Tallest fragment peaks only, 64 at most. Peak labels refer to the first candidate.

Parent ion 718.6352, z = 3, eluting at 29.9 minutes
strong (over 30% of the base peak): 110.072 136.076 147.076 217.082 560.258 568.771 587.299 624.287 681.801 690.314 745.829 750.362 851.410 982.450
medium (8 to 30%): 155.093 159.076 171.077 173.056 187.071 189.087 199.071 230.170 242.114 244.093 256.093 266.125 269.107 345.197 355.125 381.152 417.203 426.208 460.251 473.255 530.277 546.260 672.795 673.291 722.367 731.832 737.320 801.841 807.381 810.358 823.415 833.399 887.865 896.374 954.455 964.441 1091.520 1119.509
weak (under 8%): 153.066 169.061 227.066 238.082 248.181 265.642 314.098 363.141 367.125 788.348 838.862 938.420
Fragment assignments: 110.072 = imm. H, 136.076 = imm. Y, 147.076 = y2, 159.076 = internal-EG-CO, 169.061 = internal-EG-H2O, 173.056 = internal-GD, 187.071 = internal-EG, 189.087 = internal-DT-CO, 199.071 = internal-DT-H2O, 217.082 = internal-DT, 230.170 = tag ion, 244.093 = y3-H2O, 266.125 = internal-HQ, 269.107 = internal-MH, 345.197 = b1, 381.152 = internal-HQD, 473.255 = b2, 530.277 = b3, 560.258 = b8^2, 587.299 = b4, 624.287 = b9^2, 672.795 = b10-H2O^2, 673.291 = b10-NH3^2, 681.801 = b10^2, 722.367 = a5, 737.320 = b11-NH3^2, 745.829 = b11^2, 750.362 = b5, 801.841 = b12-NH3^2, 810.358 = b12^2, 823.415 = a6, 833.399 = b6-H2O, 838.862 = b13^2, 851.410 = b6, 887.865 = b14-NH3^2, 896.374 = b14^2, 954.455 = a7, 964.441 = b7-H2O, 982.450 = b7, 1091.520 = a8, 1119.509 = b8
Match: [+229.1629]-DQGGYTMHQDQEGDTDAG
Probability correct: 99%
PTMs: a TMT 6/10/11-plex tag on the N-terminus
Elemental formula: C83[13C]4H129N24[15N]O37S
Mass error: +1.4 ppm
Explained intensity: 81%
Cleavages seen: 15 of 17
Organism: Homo sapiens

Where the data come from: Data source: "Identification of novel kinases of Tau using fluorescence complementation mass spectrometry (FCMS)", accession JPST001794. The sample was prepared from Homo sapiens. The sample: treatment: in vitro phosphorylation by ZAP70. Enzyme used for proteolysis: trypsin.